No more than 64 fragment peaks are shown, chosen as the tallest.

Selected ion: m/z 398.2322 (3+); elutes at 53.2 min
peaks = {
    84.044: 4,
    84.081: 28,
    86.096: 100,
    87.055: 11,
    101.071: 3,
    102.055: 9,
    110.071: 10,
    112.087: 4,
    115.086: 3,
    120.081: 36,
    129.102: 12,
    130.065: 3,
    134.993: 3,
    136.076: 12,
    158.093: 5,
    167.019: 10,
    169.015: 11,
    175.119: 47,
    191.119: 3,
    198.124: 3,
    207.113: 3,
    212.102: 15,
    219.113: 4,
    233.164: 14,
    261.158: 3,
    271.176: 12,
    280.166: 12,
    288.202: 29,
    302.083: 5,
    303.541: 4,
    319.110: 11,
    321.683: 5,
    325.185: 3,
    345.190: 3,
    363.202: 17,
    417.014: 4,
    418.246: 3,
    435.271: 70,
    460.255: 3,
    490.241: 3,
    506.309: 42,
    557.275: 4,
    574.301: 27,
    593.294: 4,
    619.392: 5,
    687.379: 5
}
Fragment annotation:
175.119: y1+ +R
288.202: y2+ +I
435.271: y3+ +F
506.309: y4+ +A
619.392: y5+ +L
363.202: b3+ +KSF
460.255: b4+ +P
574.301: b5+ +N
687.379: b6+ +L
158.093: y1-NH3+
271.176: y2-NH3+
418.246: y3-NH3+
198.124: b2-H2O+
345.190: b3-H2O+
557.275: b5-NH3+
191.119: AF-CO internal
212.102: PN internal
219.113: AF internal
233.164: FI-CO internal
261.158: FI internal
325.185: PNL internal
84.081: Imm-K-NH3
86.096: Imm-L/I
87.055: Imm-N
112.087: Imm-R-NH3
120.081: Imm-F
What it could be:
#1 KSFPNLAFIR: secure
Theoretical neutral mass: 1191.6764 Da; Precursor error: -1.4 ppm; Share of listed intensity explained: 79%; Cleavages seen: 7 of 9; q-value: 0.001; Protein match: Prolargin (PRELP, P51888); Location: 263-272; Neutral mass: 1191.675 Da

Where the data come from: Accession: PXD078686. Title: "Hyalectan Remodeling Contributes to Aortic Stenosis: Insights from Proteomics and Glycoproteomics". The sample was obtained from Homo sapiens. Experimental condition: material: aortic valve leaflet; extract: 4 M guanidine hydrochloride extract (core matrisome), deglycosylated. Proteolysis: trypsin. Run on Q Exactive HF, fragmented with HCD.